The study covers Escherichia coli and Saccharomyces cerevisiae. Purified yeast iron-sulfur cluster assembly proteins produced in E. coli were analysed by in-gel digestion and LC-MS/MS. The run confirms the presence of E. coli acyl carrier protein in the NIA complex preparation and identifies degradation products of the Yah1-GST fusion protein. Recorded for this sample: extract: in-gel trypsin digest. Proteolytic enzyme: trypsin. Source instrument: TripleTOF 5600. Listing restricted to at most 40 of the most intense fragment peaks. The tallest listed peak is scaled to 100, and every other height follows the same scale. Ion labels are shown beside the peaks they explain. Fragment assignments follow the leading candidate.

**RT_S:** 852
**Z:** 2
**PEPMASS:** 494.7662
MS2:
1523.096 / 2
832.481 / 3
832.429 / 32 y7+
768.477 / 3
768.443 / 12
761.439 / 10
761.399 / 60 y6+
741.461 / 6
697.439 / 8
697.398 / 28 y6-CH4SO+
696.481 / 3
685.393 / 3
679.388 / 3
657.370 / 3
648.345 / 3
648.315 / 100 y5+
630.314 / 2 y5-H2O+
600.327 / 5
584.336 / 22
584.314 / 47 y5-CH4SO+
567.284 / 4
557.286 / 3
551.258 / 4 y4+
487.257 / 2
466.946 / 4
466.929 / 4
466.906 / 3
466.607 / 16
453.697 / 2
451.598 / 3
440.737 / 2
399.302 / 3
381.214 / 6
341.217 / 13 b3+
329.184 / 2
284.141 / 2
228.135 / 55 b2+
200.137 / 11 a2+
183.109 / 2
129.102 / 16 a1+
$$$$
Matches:
1. (cam)-VALPQM(ox)TR, probability 0.85
PTMs: carbamidomethylation on the N-terminus and oxidation on M6; Calculated mass: 987.5172 Da; Matched intensity: 72%; Source protein: Adrenodoxin homolog, mitochondrial (YAH1, Q12184); Residues: 157-164; Species: Saccharomyces cerevisiae; Precursor neutral mass: 987.518 Da